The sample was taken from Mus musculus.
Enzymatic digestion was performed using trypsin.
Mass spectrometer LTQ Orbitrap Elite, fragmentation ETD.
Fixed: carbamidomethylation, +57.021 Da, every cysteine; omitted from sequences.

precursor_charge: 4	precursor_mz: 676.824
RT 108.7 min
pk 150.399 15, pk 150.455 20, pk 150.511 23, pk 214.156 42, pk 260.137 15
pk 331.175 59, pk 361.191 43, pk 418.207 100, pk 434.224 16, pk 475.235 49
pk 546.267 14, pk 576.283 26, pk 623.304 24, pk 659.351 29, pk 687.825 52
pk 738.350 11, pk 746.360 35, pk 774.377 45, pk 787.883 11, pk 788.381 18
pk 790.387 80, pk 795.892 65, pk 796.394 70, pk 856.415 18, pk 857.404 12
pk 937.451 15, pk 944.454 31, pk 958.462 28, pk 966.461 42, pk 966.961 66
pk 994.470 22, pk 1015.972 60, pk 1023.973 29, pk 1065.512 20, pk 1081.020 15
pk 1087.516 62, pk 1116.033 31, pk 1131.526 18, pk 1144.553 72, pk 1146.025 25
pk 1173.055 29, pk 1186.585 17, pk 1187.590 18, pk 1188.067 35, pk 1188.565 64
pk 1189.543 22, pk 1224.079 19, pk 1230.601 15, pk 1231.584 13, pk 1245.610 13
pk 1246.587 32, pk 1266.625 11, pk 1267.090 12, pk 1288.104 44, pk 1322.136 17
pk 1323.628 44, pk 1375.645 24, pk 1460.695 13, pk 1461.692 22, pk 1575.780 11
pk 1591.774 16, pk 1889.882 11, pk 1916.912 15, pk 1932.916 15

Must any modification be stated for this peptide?
Yes. To be listed: oxidation on M3.

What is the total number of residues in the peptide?
The peptide has 23 residues.

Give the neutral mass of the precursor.
Result 2703.267 Da; calc: (m/z − 1.00728) × 4.

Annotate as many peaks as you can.
214.156: c2, 260.137: z2, 331.175: z3, 361.191: c3, 418.207: z4, 434.224: y4, 475.235: c4, 546.267: z5, 576.283: c5, 623.304: z10²⁺, 659.351: z6, 687.825: z11²⁺, 738.350: z12²⁺, 774.377: z7, 787.883: z13²⁺, 788.381: z13²⁺+i, 790.387: c7, 856.415: z14²⁺, 937.451: c8, 958.462: z16²⁺, 966.461: c16²⁺, 966.961: c16²⁺+i, 994.470: c9, 1015.972: z17²⁺, 1023.973: c17²⁺, 1065.512: z18²⁺, 1116.033: z19²⁺, 1131.526: c10, 1144.553: c19²⁺, 1173.055: z20²⁺, 1188.067: c20²⁺, 1188.565: c20²⁺+i, 1230.601: c11, 1245.610: z10, 1246.587: z21²⁺, 1288.104: c22²⁺, 1460.695: c13, 1461.692: c13+i, 1575.780: z13+H, 1916.912: z16+H

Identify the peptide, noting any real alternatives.
VPM[+15.9949]NTVDFGHVTEEWRDLQSAEK 0.99

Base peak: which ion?
m/z 418.207 is labelled z4, which refers to the last 4 residues (SAEK), charge 1+.

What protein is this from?
Synaptotagmin-1 (Syt1, P46096), residues 245 to 267.

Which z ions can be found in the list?
z2, z3, z4, z5, z6, z7, z10, z11, z12, z13, z14, z16, z17, z18, z19, z20 and z21.